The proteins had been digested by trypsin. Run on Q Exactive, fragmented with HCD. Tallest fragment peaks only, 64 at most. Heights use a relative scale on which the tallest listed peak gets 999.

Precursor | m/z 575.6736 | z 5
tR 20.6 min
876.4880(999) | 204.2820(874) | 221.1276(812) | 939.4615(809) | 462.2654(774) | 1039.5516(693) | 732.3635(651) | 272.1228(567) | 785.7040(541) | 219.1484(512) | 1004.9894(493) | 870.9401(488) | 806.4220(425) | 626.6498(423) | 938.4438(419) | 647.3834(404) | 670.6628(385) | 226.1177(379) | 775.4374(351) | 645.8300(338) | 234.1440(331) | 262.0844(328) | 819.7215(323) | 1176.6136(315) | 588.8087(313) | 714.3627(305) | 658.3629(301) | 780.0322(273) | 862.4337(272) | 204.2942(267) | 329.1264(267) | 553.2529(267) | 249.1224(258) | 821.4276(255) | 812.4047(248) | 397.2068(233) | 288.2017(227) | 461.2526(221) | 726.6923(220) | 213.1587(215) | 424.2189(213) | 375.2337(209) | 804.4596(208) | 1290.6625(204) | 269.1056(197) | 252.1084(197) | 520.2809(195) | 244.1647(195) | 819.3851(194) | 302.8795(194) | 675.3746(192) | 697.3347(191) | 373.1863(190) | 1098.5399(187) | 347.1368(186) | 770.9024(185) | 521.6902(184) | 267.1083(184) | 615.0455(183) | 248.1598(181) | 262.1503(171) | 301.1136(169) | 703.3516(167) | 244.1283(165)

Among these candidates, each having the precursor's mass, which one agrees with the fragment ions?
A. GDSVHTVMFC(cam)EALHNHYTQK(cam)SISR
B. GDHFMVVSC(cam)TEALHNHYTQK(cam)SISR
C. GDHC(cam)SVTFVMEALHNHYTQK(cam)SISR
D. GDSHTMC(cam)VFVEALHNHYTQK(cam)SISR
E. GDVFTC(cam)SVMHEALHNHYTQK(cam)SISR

E - GDVFTC(cam)SVMHEALHNHYTQK(cam)SISR. b and y ions matched in the spectrum: 16 for A, 16 for B, 16 for C, 16 for D and 24 for E.

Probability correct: 0.90
Marked peaks: 221.1276 [FT-CO internal], 244.1283 [a3], 249.1224 [FT internal], 252.1084 [HN internal], 262.0844 [TC(cam) internal], 262.1503 [y2], 267.1083 [HE internal], 269.1056 [MH internal], 272.1228 [b3], 329.1264 [C(cam)SV-H2O internal], 347.1368 [C(cam)SV internal], 375.2337 [y3], 462.2654 [y4], 520.2809 [y8²⁺], 588.8087 [y9²⁺], 626.6498 [y15³⁺], 645.8300 [y10²⁺], 647.3834 [y5], 703.3516 [y17³⁺], 714.3627 [y11²⁺], 732.3635 [y18³⁺], 770.9024 [y12²⁺], 775.4374 [y6], 785.7040 [y19³⁺], 806.4220 [y13²⁺], 819.3851 [y20³⁺], 819.7215 [y20³⁺ M+1], 862.4337 [y14-NH3²⁺], 870.9401 [y14²⁺], 876.4880 [y7], 939.4615 [y15²⁺], 1004.9894 [y16²⁺], 1039.5516 [y8], 1176.6136 [y9], 1290.6625 [y10]